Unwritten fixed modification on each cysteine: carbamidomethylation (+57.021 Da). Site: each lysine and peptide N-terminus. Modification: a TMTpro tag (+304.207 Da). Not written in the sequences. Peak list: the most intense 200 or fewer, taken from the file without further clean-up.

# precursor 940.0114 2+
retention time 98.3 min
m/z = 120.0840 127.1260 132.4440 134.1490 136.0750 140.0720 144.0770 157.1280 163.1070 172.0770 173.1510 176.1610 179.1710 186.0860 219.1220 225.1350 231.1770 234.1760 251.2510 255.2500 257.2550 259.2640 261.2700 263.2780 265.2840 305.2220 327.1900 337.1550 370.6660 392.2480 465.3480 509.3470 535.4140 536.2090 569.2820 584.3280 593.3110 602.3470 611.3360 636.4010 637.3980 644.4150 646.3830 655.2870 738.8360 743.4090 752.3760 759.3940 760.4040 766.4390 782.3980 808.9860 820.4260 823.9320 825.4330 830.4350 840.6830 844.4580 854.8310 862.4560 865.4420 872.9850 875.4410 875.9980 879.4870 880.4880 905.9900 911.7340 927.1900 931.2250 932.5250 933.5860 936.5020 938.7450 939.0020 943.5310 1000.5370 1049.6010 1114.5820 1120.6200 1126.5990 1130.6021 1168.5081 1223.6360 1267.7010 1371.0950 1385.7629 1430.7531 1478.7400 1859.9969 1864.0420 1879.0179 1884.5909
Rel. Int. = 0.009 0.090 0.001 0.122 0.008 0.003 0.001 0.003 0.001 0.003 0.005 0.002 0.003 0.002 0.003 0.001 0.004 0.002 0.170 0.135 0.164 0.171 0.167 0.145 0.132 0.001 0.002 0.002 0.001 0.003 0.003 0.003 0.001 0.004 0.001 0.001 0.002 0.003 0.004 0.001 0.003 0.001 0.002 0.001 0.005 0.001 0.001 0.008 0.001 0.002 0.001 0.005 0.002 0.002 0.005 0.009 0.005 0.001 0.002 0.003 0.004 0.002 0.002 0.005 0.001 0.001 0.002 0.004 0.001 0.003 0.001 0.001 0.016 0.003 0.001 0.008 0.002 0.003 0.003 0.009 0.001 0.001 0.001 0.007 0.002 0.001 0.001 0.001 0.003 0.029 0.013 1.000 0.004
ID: SGYFALGNEQGK
Confidence in the match: low
Close rivals: none found
Peak labels: 1879.02 precursor, 134.15 reporter ion, 127.13 reporter ion, 936.50 y6, 830.44 b5, 1120.62 y8, 136.08 imm(Y), 943.53 b6, 759.39 b4, 862.46 y5-NH3, 1114.58 b8, 1049.60 y7, 392.25 b1, 1267.70 y9, 1000.54 b7, 879.49 y5, 1430.75 y10, 636.40 y3, 584.33 a3, 880.49 y5+i, 760.40 b4+i

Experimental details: Taxon: Cricetulus griseus. Experimental condition: run type: fraction series; strain: CHO-K1 GS; material: cells; extract: tryptic peptides, high pH reversed-phase fraction; fraction: fraction 3. Digestion protease: trypsin. MS instrument: timsTOF Pro.